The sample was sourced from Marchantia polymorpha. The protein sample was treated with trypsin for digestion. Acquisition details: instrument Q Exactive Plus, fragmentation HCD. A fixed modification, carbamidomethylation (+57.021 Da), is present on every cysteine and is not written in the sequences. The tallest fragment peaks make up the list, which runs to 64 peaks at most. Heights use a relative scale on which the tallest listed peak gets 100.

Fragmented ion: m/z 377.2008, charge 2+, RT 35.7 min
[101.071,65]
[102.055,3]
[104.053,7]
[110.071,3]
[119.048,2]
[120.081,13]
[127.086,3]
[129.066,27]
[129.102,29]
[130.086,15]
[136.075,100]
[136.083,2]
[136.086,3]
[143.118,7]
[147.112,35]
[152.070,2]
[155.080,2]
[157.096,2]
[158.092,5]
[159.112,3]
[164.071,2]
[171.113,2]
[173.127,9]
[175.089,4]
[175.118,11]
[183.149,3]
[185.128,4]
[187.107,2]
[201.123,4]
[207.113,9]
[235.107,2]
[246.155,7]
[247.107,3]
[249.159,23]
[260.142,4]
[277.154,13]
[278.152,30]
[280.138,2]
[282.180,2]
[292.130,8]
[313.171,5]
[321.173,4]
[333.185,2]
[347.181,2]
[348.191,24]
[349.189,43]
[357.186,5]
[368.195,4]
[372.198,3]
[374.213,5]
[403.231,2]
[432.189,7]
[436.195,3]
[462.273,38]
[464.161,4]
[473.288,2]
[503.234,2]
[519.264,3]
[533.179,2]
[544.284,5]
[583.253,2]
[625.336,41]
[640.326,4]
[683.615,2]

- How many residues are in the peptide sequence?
  Peptide length = 7 residues.

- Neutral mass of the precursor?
  First m/z − 1.00728, then × 2: 752.387 Da.

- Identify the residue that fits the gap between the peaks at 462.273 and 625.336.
  The gap amounts to 163.063; the matching residue is tyrosine (Y) at residue mass 163.063.

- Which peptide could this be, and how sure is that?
  GAYLAMK
Confidence in the match: 98%

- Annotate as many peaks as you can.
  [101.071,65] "a2"
[102.055,3] "unknown"
[104.053,7] "Imm-M"
[110.071,3] "unknown"
[119.048,2] "unknown"
[120.081,13] "unknown"
[127.086,3] "unknown"
[129.066,27] "b2"
[129.102,29] "y1-H2O"
[130.086,15] "y1-NH3"
[136.075,100] "Imm-Y"
[136.083,2] "unknown"
[136.086,3] "unknown"
[143.118,7] "unknown"
[147.112,35] "y1"
[152.070,2] "unknown"
[155.080,2] "unknown"
[157.096,2] "unknown"
[158.092,5] "unknown"
[159.112,3] "unknown"
[164.071,2] "unknown"
[171.113,2] "unknown"
[173.127,9] "unknown"
[175.089,4] "unknown"
[175.118,11] "unknown"
[183.149,3] "unknown"
[185.128,4] "internal LA"
[187.107,2] "unknown"
[201.123,4] "unknown"
[207.113,9] "internal AY-CO"
[235.107,2] "internal AY"
[246.155,7] "unknown"
[247.107,3] "unknown"
[249.159,23] "internal YL-CO"
[260.142,4] "y2-H2O"
[277.154,13] "internal YL"
[278.152,30] "y2"
[280.138,2] "unknown"
[282.180,2] "unknown"
[292.130,8] "b3"
[313.171,5] "y5^2"
[321.173,4] "unknown"
[333.185,2] "unknown"
[347.181,2] "unknown"
[348.191,24] "internal AYL"
[349.189,43] "y3"
[357.186,5] "unknown"
[368.195,4] "parent-H2O^2"
[372.198,3] "unknown"
[374.213,5] "unknown"
[403.231,2] "unknown"
[432.189,7] "unknown"
[436.195,3] "unknown"
[462.273,38] "y4"
[464.161,4] "unknown"
[473.288,2] "unknown"
[503.234,2] "unknown"
[519.264,3] "unknown"
[533.179,2] "unknown"
[544.284,5] "unknown"
[583.253,2] "unknown"
[625.336,41] "y5"
[640.326,4] "unknown"
[683.615,2] "unknown"

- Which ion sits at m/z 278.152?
  The identity of the m/z 278.152 peak is y2: the last 2 residues (MK), charge 1+.

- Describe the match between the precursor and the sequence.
  Error -2.7 ppm vs. calculated m/z 377.2018.

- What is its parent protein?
  Protein transport protein Sec24-like CEF (Mp_7g13350, A0AAF6BZ51), residues 674 to 680; number of other genes with the same peptide: 1.

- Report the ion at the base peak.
  m/z 136.075: Imm-Y, the immonium ion of tyrosine.